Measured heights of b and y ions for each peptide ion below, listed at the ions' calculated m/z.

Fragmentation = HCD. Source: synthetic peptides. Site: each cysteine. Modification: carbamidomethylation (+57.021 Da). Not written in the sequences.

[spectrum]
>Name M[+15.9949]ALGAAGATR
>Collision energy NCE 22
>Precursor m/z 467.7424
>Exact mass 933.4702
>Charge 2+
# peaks
175.119: 20 <y1+>
219.080: 440 <b2+>
276.167: 20 <y2+>
332.164: 590 <b3+>
347.204: 20 <y3+>
358.706: 40 <y8++>
389.185: 60 <b4+>
404.225: 170 <y4+>
460.222: 100 <b5+>
475.262: 250 <y5+>
531.260: 50 <b6+>
546.299: 140 <y6+>
603.321: 1000 <y7+>
716.405: 400 <y8+>
787.442: 50 <y9+>

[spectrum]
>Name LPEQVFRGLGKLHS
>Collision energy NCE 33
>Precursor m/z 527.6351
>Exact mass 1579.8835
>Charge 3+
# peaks
106.050: 53 <y1+>
211.144: 184 <b2+>
243.109: 369 <y2+>
340.187: 26 <b3+>
356.193: 79 <y3+>
507.796: 132 <y9++>
541.309: 53 <y5+>
557.330: 184 <y10++>
613.356: 105 <b11++>
621.359: 526 <y11++>
685.881: 763 <y12++>
711.415: 26 <y7+>
734.407: 1000 <y13++>
1225.705: 53 <b11+>

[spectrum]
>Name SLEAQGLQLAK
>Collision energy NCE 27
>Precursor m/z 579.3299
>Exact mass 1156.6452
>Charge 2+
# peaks
147.113: 140 <y1+>
201.123: 920 <b2+>
218.150: 160 <y2+>
330.166: 410 <b3+>
331.234: 160 <y3+>
379.232: 60 <y7++>
401.203: 170 <b4+>
414.751: 20 <y8++>
459.293: 210 <y4+>
479.272: 90 <y9++>
529.262: 60 <b5+>
535.814: 50 <y10++>
572.377: 80 <y5+>
586.283: 20 <b6+>
629.398: 830 <y6+>
699.367: 30 <b7+>
757.457: 450 <y7+>
827.426: 20 <b8+>
828.494: 860 <y8+>
940.510: 100 <b9+>
957.536: 1000 <y9+>
1011.547: 20 <b10+>